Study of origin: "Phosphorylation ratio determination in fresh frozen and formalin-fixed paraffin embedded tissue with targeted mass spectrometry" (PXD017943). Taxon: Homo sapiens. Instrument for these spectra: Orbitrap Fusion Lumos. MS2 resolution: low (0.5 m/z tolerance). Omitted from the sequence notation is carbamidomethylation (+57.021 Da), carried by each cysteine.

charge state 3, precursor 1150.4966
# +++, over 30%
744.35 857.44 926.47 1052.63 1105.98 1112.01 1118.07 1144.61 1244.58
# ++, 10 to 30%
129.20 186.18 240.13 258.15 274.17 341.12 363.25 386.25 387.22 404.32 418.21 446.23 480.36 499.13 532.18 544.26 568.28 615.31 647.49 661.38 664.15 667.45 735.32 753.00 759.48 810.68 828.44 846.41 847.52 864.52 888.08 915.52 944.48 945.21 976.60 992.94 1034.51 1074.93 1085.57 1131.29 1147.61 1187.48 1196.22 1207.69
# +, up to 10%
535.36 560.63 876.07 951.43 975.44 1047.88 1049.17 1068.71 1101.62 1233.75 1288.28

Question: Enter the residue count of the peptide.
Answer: 30 residues in total.

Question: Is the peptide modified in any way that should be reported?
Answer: Yes, the peptide is modified: phosphorylation on S3.

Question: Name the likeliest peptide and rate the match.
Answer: EQS(ph)HAEISPPAESGQAVEECKEEGEEKQEK
Chance of being right: 99%
Alternative assignments: -

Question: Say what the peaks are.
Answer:
y1-H2O	129.20
b2-H2O	240.13
b2	258.15
y3-H2O	386.25
y3-NH3	387.22
y3	404.32
y4	532.18
b5-H3PO4	535.36
b5-H2O	615.31
y5	661.38
b6-H2O	744.35
b7-H2O	857.44
b8-H3PO4	864.52
y14++	876.07
b18-H3PO4++	915.52
b8-H2O	944.48
y16++	975.44
y8	976.60
y18++	1047.88
y19++	1112.01
precursor-H3PO4+++	1118.07
precursor-H2O+++	1144.61
y20++	1147.61
y21++	1196.22
y10	1233.75
y22++	1244.58
y23++	1288.28

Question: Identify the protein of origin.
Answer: A-kinase anchor protein 12 (AKAP12, Q02952), residues 246 to 275.